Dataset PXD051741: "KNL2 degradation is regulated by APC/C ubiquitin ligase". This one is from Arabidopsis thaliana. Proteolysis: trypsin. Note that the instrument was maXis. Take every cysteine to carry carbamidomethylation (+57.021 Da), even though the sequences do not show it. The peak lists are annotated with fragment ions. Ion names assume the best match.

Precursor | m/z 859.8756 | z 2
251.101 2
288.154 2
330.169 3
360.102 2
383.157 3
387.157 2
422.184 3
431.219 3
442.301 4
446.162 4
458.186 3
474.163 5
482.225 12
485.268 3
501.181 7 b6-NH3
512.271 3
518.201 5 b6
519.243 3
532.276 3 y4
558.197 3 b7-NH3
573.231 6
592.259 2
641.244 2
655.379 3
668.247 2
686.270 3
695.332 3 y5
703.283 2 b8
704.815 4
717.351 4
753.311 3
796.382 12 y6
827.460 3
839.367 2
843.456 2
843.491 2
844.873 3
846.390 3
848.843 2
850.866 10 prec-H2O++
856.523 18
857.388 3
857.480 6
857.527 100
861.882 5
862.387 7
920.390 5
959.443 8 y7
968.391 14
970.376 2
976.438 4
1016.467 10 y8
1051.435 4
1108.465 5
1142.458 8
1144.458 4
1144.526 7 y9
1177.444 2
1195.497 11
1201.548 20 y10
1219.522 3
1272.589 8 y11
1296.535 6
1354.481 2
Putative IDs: {"MGSGNAGQGYTYEEVR": "99%"}
Elemental formula: C71H107N21O27S
Precursor error: +0.0 ppm
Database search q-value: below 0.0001
Precursor neutral mass: 1717.737 Da
Order taken from the database: M1-N5, E13-R16